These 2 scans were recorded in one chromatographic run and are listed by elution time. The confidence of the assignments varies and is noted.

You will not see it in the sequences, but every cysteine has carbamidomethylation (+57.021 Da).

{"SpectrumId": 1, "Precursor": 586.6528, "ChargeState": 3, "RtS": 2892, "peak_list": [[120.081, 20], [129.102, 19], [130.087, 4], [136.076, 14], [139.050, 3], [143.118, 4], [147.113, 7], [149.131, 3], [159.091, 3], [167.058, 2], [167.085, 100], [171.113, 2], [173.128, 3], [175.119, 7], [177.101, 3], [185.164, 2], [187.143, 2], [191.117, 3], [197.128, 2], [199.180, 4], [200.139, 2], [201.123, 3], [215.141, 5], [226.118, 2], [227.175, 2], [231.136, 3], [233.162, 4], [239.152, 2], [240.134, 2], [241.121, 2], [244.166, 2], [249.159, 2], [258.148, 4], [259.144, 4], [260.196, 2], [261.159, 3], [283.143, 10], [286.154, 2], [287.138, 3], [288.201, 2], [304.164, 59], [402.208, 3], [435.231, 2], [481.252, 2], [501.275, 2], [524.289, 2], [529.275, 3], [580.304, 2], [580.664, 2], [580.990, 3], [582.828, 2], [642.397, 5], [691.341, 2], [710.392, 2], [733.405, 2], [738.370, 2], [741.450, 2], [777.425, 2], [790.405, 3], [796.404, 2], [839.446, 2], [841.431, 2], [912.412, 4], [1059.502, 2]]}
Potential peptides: no confident match
Neutral mass: 1756.937 Da

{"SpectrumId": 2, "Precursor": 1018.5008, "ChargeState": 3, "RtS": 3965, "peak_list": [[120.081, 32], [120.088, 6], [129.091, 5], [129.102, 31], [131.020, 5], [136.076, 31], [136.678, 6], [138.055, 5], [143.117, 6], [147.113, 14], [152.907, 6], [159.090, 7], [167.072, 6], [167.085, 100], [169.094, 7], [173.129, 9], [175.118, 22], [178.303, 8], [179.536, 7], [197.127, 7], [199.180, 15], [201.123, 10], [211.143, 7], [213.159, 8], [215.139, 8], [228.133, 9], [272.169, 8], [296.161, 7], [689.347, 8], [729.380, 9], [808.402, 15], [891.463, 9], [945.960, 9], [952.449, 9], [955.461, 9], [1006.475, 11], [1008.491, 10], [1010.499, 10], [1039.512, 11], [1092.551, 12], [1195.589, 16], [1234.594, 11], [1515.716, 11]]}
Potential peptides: no reliable match
Neutral mass: 3052.481 Da

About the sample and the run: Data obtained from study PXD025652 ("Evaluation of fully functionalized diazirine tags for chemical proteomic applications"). The sample was sourced from Homo sapiens. Photo-affinity labeling with fully functionalized diazirine tags was used to compare the proteins captured by different tags and probes in human cells. Labeled proteins were enriched on streptavidin and quantified by TMT 10-plex proteomics. Protease: trypsin. Spectra were recorded on Orbitrap Fusion Lumos using HCD fragmentation.